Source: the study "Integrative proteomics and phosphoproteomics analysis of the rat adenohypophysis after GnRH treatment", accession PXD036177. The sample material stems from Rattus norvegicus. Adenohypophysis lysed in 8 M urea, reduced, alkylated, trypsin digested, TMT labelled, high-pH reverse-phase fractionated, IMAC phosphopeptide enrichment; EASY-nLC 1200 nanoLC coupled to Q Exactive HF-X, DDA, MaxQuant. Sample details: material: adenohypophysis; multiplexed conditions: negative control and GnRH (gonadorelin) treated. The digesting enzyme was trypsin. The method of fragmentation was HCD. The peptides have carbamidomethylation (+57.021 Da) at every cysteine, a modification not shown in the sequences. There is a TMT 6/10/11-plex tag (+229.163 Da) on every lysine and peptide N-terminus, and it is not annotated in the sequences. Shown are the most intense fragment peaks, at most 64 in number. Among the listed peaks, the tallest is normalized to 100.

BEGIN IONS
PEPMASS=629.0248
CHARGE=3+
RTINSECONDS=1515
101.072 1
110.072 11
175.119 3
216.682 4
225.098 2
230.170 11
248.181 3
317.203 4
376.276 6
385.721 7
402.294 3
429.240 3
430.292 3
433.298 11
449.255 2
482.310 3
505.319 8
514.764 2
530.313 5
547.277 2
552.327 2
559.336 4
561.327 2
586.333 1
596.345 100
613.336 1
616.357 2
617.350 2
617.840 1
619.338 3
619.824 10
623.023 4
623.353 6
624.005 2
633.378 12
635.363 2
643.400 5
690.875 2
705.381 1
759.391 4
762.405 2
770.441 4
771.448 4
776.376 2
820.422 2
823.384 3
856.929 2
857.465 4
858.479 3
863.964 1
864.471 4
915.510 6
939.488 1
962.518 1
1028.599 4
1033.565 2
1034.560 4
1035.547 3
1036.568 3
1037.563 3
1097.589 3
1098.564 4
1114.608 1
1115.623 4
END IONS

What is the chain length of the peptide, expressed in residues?
13 residues in total.

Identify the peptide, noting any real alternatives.
NSVLQSGLSHQEK
Reliability: 0.98

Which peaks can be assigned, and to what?
y1 = 376.276; y2 = 505.319; y3 = 633.378; y4 = 770.441; y4++ = 385.721; y5 = 857.465; y5++ = 429.240; y8 = 1114.608; b3 = 530.313; b4 = 643.400; b5 = 771.448; b6 = 858.479; b7 = 915.510; b8 = 1028.599; b9 = 1115.623; b11++ = 690.875; y3-NH3 = 616.357; y8-NH3 = 1097.589; b10-H2O++ = 617.840; p-H2O+++ = 623.023; p-NH3+++ = 623.353; Q immonium = 101.072; H immonium = 110.072; intact tag = 230.170

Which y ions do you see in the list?
y1, y2, y3, y4, y5 and y8.